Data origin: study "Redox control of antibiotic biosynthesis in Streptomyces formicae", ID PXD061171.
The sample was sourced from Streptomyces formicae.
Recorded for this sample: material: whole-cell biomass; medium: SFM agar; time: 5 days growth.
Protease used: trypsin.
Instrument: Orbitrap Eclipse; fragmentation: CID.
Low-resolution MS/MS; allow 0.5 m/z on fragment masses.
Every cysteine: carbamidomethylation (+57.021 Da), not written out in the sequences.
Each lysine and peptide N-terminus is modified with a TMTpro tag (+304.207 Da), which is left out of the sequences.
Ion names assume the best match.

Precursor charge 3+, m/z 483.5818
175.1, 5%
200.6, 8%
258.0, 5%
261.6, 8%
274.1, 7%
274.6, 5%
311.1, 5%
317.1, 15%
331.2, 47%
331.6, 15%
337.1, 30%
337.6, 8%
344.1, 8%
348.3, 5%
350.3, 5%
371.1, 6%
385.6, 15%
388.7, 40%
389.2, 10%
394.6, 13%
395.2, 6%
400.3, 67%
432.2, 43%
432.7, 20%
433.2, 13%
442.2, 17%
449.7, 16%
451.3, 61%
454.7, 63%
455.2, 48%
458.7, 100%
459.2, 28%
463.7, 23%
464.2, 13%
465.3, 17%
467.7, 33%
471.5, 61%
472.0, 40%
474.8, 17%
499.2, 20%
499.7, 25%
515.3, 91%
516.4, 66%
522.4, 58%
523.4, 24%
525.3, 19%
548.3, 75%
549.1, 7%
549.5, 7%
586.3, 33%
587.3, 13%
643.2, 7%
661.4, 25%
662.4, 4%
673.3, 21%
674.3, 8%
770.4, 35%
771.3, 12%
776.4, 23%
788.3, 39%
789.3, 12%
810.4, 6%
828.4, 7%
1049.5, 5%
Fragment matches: 175.1 = y1; 400.3 = y3; 200.6 = y3 2+; 515.3 = y4; 258.0 = y4 2+; 586.3 = y5; 673.3 = y6; 337.1 = y6 2+; 788.3 = y7; 394.6 = y7 2+; 451.3 = y8 2+; 548.3 = b2; 274.6 = b2 2+; 661.4 = b3; 776.4 = b4; 432.2 = b5 2+; 467.7 = b6 2+; 1049.5 = b7; 525.3 = b7 2+; 385.6 = y7-H2O 2+; 442.2 = y8-H2O 2+; 499.7 = y9-H2O 2+; 458.7 = b6-H2O 2+; 549.1 = b2 13C; 587.3 = y5 13C; 662.4 = b3 13C; 674.3 = y6 13C; 789.3 = y7 13C
Top hit: QDLDSADPQR
Match probability: 99%
Modified residues: only the fixed ones
Molecular formula: C53[13C]7H98N16[15N]2O23
Error: +0.5 ppm
Backbone bonds with an ion: 7 of 9
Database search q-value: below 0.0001
Precursor neutral mass: 1447.724 Da
Order not fixed by the main ion series: Q1-D2, P8-Q9